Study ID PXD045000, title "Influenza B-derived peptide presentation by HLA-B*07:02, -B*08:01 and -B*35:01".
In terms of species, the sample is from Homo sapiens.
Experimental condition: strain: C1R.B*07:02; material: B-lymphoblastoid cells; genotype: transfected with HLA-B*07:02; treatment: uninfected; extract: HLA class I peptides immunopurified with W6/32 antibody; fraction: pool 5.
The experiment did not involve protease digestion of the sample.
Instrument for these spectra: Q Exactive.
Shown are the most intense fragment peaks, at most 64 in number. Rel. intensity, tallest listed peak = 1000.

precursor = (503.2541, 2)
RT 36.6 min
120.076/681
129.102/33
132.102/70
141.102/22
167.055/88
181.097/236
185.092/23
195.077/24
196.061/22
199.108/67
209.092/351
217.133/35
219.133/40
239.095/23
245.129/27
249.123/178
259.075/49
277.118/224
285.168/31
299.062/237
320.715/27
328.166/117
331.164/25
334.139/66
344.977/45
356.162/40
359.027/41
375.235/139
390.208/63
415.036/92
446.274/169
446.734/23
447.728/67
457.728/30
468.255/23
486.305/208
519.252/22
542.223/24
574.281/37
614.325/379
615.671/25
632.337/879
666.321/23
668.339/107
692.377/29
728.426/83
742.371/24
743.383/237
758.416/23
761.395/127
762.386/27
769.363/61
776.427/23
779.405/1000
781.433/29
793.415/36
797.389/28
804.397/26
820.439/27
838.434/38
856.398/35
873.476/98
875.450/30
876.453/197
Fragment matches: {"132.10": "y1 +L", "219.13": "y2 +S", "375.24": "y3 +R", "446.27": "y4 +A", "632.34": "y6 +EG", "779.41": "y7 +F", "390.21": "y7 2+", "876.45": "y8 +P", "614.33": "y6-H2O", "761.40": "y7-H2O", "762.39": "y7-NH3", "209.09": "b2-H2O", "356.16": "b3-H2O", "542.22": "b5-H2O", "769.36": "b7-H2O", "856.40": "b8-H2O", "199.11": "a2", "217.13": "internal PF-CO", "245.13": "internal PF", "249.12": "internal FE-CO", "277.12": "internal FE", "285.17": "internal GAR", "334.14": "internal FEG"}
Call: EPFEGARSL
Confidence in the match: 0.99
Chemical formula: C44H68N12O15
Mass error: +0.9 ppm
Explained intensity: 58%
Bonds covered: 7 of 8
Source protein: tRNA (adenine(58)-N(1))-methyltransferase, mitochondrial (TRMT61B, Q9BVS5)
Protein's organism: Homo sapiens
Measured neutral mass: 1004.494 Da